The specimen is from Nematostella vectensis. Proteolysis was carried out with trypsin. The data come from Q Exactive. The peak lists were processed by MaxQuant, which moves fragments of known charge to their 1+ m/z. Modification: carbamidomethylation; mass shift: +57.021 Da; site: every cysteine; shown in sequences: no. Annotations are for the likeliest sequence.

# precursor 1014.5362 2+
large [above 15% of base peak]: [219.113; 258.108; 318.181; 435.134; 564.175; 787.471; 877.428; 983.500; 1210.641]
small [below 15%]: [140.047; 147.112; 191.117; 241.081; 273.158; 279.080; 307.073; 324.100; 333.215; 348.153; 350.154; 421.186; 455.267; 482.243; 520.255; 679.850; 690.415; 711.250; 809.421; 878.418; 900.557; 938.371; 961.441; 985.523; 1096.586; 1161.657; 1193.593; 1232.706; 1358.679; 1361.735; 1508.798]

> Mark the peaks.
147.11	y1+
191.12	a2+
219.11	b2+
318.18	b3+
333.22	y3+
348.15	internal AFE
350.15	internal MAF
455.27	internal LPPF
520.26	b5+
690.42	y6+
787.47	y7+
900.56	y8+
1161.66	y10+
1232.71	y11+
1361.74	y12+
1508.80	y13+

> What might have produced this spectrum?
FAVMAFEAFNLPPFISVK
Probability: 0.99

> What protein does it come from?
Phosphoglucomutase-2 (NEMVEDRAFT_v1g163252, A7RVP4), residues 258 to 275.

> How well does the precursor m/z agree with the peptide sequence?
The theoretical m/z is 1014.5368, which gives an error of -0.6 ppm.